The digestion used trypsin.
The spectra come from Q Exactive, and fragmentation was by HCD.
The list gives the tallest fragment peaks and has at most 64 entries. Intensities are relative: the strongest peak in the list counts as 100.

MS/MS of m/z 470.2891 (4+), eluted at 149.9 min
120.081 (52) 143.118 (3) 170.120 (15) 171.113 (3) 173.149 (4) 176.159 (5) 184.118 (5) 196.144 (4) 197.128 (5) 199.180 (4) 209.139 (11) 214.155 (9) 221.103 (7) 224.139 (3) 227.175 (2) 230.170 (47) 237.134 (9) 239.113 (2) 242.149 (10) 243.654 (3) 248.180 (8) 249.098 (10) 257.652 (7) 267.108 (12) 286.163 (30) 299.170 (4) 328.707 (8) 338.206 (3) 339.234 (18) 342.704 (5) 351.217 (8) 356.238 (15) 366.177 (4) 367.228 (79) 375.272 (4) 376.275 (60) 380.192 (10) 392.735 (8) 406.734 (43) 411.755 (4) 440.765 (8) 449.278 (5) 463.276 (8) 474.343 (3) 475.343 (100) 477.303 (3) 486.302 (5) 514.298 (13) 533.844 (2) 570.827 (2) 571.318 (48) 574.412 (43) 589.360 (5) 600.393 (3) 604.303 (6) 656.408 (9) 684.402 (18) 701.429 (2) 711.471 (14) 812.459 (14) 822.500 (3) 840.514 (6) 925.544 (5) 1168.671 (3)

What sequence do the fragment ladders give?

The 4+ precursor ion, m/z 470.2891, has neutral mass 1877.127 Da.

y series, C-terminal residue first, counted from water plus a proton (19.018):
y1 376.275: +357.257 = K(+229.16)
y2 475.343: +99.068 = V
y3 574.412: +99.069 = V
y4 711.471: +137.059 = H
y5 840.514: +129.043 = E
Delta (MH+ - last y): 1037.62 = an unread stretch

From a start of one proton (1.007), the b ions read from the N-terminal end:
b1 367.228: +366.221 = H with the terminal +229.16
b2 514.298: +147.070 = F
b3 571.318: +57.020 = G
b4 684.402: +113.084 = L/I
b5 812.459: +128.057 = Q
b6 925.544: +113.085 = L/I

From b 925.544, y 840.514 and the neutral mass: 113.08 = L/I

Matched to (tmt)-HFGLQILEHVVK(tmt), 1877.129 Da calc. These steps cannot tell L from I.

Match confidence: 99%
Labelled peaks: 120.08 (Imm-F) | 143.12 (int(GL-CO)) | 171.11 (int(GL)) | 184.12 (b1++) | 199.18 (int(IL-CO)) | 209.14 (int(HV-CO)) | 214.16 (int(LQ-CO)) | 227.18 (int(IL)) | 230.17 (whole tag) | 237.13 (int(HV)) | 239.11 (int(EH-CO)) | 242.15 (int(LQ)) | 249.10 (int(EH-H2O)) | 257.65 (b2++) | 267.11 (int(EH)) | 286.16 (b3++) | 299.17 (int(GLQ)) | 339.23 (a1) | 342.70 (b4++) | 356.24 (y4++) | 366.18 (int(EHV)) | 367.23 (b1) | 376.28 (y1) | 380.19 (int(LEH)) | 406.73 (b5++) | 411.76 (y5-H2O++) | 463.28 (b6++) | 475.34 (y2) | 477.30 (y6++) | 486.30 (a2) | 514.30 (b2) | 533.84 (y7++) | 571.32 (b3) | 574.41 (y3) | 589.36 (y8-NH3++) | 656.41 (a4) | 684.40 (b4) | 711.47 (y4) | 812.46 (b5) | 822.50 (y5-H2O) | 840.51 (y5) | 925.54 (b6)